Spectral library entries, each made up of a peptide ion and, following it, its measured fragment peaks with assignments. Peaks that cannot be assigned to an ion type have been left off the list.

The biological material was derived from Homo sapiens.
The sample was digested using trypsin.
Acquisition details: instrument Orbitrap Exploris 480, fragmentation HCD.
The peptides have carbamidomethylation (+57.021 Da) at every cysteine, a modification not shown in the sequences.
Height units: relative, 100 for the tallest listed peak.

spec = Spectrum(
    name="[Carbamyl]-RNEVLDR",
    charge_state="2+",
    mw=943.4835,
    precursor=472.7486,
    mzs=[157.108, 158.092, 175.118, 200.114, 229.118, 273.118, 290.145, 386.200, 403.229, 426.171, 443.195, 464.235, 502.296, 525.240, 542.267, 631.339, 638.323, 655.353, 727.372, 745.383, 753.349, 770.377],
    intensities=[5, 12, 100, 12, 3, 12, 7, 4, 15, 9, 8, 22, 15, 8, 9, 6, 7, 7, 10, 14, 29, 17],
    label=["y(1)-H2O", "y(1)-NH3", "y(1)", "b(1)", "internal EV", "y(2)-NH3", "y(2)", "y(3)-NH3", "y(3)", "b(3)-NH3", "b(3)", "parent-NH3++", "y(4)", "b(4)-NH3", "b(4)", "y(5)", "b(5)-NH3", "b(5)", "y(6)-H2O", "y(6)", "b(6)-NH3", "b(6)"]
)
Assignment confidence: 0.90

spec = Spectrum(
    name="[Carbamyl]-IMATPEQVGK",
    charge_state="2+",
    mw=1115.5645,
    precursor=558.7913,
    mzs=[129.102, 130.086, 147.112, 157.097, 173.091, 203.084, 204.133, 227.102, 288.137, 303.203, 304.131, 355.160, 359.173, 414.231, 431.259, 454.230, 456.207, 657.354, 758.402, 811.422, 829.438, 942.474, 960.480],
    intensities=[100, 4, 11, 63, 6, 6, 12, 6, 37, 7, 6, 23, 13, 5, 8, 9, 4, 56, 21, 11, 24, 6, 16],
    label=["a(1)", "y(1)-NH3", "y(1)", "b(1)", "internal AT", "internal MA", "y(2)", "internal PE", "b(2)", "y(3)", "internal MAT", "internal PEQ", "b(3)", "y(4)-NH3", "y(4)", "internal PEQV", "internal TPEQ", "y(6)", "y(7)", "y(8)-H2O", "y(8)", "y(9)-H2O", "y(9)"]
)
Assignment confidence: 0.90